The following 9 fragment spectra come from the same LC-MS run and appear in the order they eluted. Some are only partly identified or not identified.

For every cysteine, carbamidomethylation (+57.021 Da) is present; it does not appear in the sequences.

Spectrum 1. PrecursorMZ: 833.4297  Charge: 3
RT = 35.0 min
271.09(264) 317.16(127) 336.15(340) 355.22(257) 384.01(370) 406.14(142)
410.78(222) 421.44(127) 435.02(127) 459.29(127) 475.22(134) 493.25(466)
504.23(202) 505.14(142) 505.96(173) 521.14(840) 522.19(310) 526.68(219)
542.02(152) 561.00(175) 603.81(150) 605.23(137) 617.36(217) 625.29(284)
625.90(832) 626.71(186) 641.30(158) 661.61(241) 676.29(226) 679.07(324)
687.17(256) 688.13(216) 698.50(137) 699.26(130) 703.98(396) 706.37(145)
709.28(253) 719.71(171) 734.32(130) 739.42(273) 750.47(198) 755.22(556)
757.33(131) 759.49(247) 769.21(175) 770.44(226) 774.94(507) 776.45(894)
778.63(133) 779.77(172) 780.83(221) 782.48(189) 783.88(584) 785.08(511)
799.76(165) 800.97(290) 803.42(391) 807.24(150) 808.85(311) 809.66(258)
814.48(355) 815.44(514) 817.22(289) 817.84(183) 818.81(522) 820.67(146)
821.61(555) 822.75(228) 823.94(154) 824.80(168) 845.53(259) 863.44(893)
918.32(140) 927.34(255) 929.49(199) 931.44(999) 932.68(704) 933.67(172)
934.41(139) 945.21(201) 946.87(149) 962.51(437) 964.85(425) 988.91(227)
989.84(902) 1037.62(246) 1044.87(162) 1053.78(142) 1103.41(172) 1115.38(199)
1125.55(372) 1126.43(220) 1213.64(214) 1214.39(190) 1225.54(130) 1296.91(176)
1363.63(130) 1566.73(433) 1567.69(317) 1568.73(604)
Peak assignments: y6 734.32, y7 +E 863.44, y8 +V 962.51, y9 +Y 1125.55, y13 1566.73, y13^2 783.88, y17^2 988.91, b2 +NR 271.09, b7 803.42, b8 +K 931.44, b12^2 687.17, b14^2 +YV 817.84, b4-17 504.23, b13-18^2 759.49, y9 M+1 1126.43, y13 M+1 1567.69
ID: NRLHPGQKPEQSYVEQCLTGR with an M+1 precursor
Assignment confidence: 98%

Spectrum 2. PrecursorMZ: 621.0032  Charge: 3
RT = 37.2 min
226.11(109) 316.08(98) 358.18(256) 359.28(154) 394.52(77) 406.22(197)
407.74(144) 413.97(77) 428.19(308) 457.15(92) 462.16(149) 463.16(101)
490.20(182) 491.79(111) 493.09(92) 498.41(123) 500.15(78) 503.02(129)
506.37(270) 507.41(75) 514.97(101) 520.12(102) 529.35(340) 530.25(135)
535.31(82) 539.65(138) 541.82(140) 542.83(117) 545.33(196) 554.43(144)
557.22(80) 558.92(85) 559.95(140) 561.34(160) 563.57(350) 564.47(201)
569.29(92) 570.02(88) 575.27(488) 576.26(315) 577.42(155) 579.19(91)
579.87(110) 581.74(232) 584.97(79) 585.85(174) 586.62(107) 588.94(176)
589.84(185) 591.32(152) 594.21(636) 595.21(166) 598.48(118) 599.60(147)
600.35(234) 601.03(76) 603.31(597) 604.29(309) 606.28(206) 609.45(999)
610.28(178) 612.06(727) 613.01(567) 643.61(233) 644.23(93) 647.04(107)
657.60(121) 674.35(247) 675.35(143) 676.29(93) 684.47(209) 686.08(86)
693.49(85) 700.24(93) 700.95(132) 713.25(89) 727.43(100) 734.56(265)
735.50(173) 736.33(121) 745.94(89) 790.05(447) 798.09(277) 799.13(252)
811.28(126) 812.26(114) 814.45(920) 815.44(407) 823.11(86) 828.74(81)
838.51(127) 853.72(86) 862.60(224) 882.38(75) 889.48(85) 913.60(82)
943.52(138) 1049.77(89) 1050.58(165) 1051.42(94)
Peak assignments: y4 462.16, y5 +I 575.27, y6 +V 674.35, y7 +H 811.28, y11^2 563.57, y13^2 +IE 684.47, y15^2 +QV 798.09, b5 606.28, b11^2 594.21, b12^2 +V 643.61, y5-18 557.22, b11-18^2 584.97, y6 M+1 675.35
ID: HQQVIESGGLHVIASER with an M+1 precursor
Assignment confidence: 90%

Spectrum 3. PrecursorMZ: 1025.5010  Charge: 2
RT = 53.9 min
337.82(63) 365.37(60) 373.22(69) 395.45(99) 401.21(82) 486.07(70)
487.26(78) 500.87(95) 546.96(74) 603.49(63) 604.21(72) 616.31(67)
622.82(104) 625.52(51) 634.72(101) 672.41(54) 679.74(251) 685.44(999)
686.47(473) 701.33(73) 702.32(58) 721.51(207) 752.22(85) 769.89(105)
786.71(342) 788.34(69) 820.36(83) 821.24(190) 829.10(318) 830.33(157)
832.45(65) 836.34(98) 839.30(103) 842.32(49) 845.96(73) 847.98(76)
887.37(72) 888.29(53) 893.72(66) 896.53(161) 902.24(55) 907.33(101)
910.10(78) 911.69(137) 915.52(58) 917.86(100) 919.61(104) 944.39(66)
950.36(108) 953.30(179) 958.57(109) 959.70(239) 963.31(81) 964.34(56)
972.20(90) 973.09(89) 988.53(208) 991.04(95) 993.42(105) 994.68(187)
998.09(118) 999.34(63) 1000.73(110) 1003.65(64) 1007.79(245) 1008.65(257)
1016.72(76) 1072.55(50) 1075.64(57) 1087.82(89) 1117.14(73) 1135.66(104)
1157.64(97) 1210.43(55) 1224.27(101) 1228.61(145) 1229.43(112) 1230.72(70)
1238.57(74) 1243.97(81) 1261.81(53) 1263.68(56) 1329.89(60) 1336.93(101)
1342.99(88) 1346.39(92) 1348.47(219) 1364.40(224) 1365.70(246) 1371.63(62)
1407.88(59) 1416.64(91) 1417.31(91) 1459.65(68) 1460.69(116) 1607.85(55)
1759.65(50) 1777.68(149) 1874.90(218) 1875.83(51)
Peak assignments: y3 +VVR 373.22, y6 +PSQ 685.44, y10 1157.64, y11 +A 1228.61, y13 +CA 1459.65, b7 821.24, b10 +AQD 1135.66, b11 +Q 1263.68, b12 +T 1364.40, b17 1874.90, y8-18 896.53, y13-18^2 721.51, y7 or y14^2 786.71, y6 M+1 686.47, y11 M+1 1229.43, b17 M+1 1875.83
ID: AFEELCAAQDQTPSQVVR with an M+1 precursor
Assignment confidence: 99%

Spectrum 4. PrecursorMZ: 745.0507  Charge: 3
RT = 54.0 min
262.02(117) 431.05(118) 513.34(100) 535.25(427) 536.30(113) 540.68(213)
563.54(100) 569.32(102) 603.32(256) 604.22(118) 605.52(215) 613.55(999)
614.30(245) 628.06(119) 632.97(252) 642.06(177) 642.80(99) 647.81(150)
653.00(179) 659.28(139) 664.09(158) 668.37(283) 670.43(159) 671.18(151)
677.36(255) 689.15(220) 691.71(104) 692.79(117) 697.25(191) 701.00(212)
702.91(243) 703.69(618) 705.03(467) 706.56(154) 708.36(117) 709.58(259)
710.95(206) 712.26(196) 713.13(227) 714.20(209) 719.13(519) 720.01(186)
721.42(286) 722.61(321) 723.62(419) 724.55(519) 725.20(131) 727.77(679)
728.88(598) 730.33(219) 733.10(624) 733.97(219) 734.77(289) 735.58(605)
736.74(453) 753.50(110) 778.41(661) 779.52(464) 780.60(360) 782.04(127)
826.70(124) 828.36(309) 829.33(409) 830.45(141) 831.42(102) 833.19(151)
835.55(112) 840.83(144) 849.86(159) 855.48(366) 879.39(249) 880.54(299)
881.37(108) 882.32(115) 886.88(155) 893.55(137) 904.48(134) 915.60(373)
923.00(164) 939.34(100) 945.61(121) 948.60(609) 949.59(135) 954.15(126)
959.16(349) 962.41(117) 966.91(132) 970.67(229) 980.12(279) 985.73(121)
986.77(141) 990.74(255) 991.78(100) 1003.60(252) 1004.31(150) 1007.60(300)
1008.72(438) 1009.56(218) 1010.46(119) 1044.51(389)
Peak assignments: y4 535.25, y5 +W 721.42, y6 +G 778.41, y7 +T 879.39, y9 +GA 1007.60, y13^2 702.91, y14^2 +T 753.50, b7 828.36, b11^2 613.55, b12^2 +G 642.06, b13^2 +A 677.36, b14^2 +T 727.77, b17^2 +GWF 923.00, y4 M+1 536.30
ID: VQVREDTPGNEGATGWFLQK with an M+1 precursor
Assignment confidence: 90%

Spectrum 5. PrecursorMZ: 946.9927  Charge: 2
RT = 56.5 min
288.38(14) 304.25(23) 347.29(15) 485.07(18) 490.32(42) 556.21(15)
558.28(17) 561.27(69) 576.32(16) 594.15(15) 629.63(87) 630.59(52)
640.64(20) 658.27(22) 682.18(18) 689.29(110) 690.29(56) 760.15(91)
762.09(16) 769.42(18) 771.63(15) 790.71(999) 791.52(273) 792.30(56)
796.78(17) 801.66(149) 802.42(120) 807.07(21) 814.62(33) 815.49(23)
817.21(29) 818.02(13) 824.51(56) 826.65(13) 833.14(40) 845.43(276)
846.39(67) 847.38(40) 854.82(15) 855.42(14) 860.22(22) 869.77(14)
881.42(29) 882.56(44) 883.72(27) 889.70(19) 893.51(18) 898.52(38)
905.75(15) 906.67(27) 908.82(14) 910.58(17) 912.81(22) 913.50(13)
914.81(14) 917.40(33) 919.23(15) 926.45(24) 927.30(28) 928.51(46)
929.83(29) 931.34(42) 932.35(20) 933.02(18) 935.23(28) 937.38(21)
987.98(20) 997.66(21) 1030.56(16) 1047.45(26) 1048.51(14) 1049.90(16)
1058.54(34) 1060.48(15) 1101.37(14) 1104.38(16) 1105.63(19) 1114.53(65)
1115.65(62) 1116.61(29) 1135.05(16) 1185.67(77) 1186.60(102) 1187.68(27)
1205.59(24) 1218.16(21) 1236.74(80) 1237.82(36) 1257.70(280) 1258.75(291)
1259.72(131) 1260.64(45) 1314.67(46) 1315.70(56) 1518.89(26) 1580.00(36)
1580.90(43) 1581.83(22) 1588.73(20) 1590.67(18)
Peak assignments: y2 +ER 304.25, y4 +GE 490.32, y5 +A 561.27, y8 +GVK 845.43, y11 +GLV 1114.53, y15 1518.89, y15^2 760.15, y16^2 +E 824.51, b10 1047.45, b16 1588.73, y9-18 926.45, b12-17 1186.60, y6 or b6-18 689.29, y8 M+1 846.39, b10 M+1 1048.51, b12-17 M+1 1187.68
ID: MIEGFEAGLVGVKAGEER with an M+1 precursor
Assignment confidence: 99%

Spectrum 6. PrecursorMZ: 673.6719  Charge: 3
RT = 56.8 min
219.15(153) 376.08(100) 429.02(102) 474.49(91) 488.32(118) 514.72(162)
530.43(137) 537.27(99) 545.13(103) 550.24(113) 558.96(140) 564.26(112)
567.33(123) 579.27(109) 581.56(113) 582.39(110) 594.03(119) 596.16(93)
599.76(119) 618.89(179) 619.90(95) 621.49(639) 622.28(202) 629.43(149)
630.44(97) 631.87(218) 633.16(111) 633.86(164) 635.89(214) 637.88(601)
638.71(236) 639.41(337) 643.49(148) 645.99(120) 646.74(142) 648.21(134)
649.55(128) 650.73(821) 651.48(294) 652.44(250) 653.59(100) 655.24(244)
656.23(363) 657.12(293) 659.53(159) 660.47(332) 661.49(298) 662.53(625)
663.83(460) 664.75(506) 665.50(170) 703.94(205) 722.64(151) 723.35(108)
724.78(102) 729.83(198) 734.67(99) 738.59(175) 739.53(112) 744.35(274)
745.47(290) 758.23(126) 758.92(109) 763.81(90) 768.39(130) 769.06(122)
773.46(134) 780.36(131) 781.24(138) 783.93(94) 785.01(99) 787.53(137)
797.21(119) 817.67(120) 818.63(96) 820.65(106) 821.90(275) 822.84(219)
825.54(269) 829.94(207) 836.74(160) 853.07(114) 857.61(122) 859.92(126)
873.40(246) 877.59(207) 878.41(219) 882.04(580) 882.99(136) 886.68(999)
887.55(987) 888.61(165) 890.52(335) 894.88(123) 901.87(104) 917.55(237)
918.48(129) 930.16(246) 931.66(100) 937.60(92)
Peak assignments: y6 629.43, y7 +D 744.35, y8 +I 857.61, y15^2 821.90, y16^2 +E 886.68, b3 +FVE 376.08, b11^2 637.88, a2 219.15
ID: FVEGESHMPFIDTVQGPK with an M+1 precursor
Assignment confidence: 98%

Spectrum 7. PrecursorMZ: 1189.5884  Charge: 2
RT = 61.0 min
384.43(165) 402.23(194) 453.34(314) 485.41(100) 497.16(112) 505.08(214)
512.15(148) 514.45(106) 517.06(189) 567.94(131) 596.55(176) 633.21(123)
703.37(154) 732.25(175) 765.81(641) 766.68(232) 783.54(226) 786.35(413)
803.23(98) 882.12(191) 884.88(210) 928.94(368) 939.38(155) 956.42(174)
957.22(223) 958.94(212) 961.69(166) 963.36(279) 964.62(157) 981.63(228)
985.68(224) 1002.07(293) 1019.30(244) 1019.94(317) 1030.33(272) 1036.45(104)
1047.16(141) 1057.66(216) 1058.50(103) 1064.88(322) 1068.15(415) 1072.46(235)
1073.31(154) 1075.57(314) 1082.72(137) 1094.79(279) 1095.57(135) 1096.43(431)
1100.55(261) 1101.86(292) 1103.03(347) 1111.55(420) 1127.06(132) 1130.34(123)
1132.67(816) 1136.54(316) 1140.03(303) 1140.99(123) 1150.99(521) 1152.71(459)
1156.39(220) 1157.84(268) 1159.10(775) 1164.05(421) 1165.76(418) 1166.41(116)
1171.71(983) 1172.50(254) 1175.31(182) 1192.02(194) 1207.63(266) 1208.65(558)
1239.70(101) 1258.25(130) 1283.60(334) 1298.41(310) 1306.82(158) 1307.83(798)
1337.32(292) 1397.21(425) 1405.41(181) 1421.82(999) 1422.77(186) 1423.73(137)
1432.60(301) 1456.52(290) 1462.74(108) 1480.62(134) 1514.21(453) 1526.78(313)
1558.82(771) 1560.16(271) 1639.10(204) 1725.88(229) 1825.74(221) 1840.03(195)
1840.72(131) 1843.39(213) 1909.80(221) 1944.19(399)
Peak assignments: y9 1094.79, y10 +I 1207.63, y11 +V 1306.82, y12 +D 1421.82, y13 +H 1558.82, y16^2 +EEW 1002.07, b5 633.21, b7 +WH 956.42, b10 +DVI 1283.60, b14 1725.88, b15 +N 1840.03, b7-17 939.38, b12-18 1480.62, b16-17 1909.80, y12 M+1 1422.77
ID: MKDEEWHDVINTNLNSLYR with an M+1 precursor
Assignment confidence: 95%

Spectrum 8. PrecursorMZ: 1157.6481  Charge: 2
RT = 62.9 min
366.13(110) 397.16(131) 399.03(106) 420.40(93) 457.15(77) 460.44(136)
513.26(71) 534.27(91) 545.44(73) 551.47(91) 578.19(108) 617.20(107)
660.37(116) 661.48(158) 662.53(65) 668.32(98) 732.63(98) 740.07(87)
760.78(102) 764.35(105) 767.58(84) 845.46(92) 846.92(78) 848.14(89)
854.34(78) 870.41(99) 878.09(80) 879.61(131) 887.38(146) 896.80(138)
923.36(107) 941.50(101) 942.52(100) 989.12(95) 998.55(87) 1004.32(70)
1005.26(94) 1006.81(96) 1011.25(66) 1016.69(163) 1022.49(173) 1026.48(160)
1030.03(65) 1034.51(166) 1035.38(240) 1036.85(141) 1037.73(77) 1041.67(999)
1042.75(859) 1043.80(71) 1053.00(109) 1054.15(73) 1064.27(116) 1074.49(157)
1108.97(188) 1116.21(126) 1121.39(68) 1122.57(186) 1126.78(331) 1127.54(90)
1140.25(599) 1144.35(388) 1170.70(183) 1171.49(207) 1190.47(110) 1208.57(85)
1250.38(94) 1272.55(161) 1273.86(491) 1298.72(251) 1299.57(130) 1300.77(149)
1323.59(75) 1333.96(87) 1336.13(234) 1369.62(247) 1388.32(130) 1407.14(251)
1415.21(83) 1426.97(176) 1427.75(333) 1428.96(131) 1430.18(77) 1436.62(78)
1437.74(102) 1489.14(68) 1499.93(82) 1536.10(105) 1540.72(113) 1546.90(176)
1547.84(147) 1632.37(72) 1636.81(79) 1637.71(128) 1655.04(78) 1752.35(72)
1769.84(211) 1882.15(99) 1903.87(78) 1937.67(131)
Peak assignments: y4 420.40, y7 +GAI 661.48, y8 +A 732.63, y9 +L 845.46, y11 +PV 1041.67, y12 +E 1170.70, y14 +KQ[Deamidated] 1427.75, y15 +L 1540.72, y16 +N 1655.04, y17 +D 1769.84, y20^2 +GQL 1034.51, b5 545.44, b6 +D 660.37, b8 +NL 887.38, b10 +KQ[Deamidated] 1144.35, b11 +E 1273.86, b8-17 870.41, b9-17 998.55, b10-18 1126.78, y7 M+1 662.53
ID: FVGQLDNLKQ[Deamidated]EPVLAGAITGSR
Assignment confidence: 40%
Also possible: FVGQLDNLKQEPVLAGAITGSR with an M+1 precursor (confidence 30%); FVGQLDN[Deamidated]LKQEPVLAGAITGSR (confidence 20%)
Either deamidation, or the instrument picked a heavier isotope.

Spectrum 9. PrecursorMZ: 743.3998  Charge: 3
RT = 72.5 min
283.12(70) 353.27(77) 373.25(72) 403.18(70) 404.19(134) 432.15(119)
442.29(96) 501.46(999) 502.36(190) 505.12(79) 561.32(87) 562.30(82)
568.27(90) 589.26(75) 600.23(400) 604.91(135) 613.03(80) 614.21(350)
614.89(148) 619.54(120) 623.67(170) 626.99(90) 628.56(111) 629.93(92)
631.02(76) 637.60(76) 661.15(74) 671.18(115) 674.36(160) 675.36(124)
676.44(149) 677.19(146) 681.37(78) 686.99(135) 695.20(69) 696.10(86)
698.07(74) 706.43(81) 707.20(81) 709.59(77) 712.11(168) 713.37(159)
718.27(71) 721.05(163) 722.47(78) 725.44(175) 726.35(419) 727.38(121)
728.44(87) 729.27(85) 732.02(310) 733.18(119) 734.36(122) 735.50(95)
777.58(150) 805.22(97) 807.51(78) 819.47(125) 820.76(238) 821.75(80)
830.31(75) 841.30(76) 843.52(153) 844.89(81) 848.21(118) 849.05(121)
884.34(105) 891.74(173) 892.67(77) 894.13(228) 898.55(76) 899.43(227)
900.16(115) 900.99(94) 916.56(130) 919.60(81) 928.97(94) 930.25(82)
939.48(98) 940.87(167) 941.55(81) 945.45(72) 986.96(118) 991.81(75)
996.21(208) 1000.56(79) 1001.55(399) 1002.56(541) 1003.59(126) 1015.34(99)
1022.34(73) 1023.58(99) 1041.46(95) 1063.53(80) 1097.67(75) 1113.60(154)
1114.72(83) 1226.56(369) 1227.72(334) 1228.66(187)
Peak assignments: y4 432.15, y5 +E 561.32, y6 +L 674.36, y7 +M 805.22, y7^2 403.18, y9 +PV 1001.55, y9^2 501.46, y17^2 928.97, b5 442.29, b6 +F 589.26, b9 +PVR 941.55, b11 +DG 1113.60, b12 +I 1226.56, b12^2 614.21, b14^2 +PV 712.11, b15^2 +M 777.58, b17^2 +LE 898.55, b19^2 +GE 991.81, y10-17 1097.67, b4-18 353.27, b12 M+1 1227.72
ID: ADALAFPVRDGIPVMLEGEAR with an M+1 precursor
Assignment confidence: 99%

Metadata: Label-free quantitative proteomics of the free-living diazotroph Azotobacter chroococcum grown under nitrogen-fixing (diazotrophic) and/or phosphorus-mobilizing conditions. Cells were sampled at matched growth and consumption rates to compare proteome changes between conditions. The dataset was later reanalysed to test how statistical methods affect functional enrichment. The digesting enzyme was trypsin. Fragmentation: CID; instrument: Orbitrap Fusion. Fragment m/z values are accurate only to about 0.5.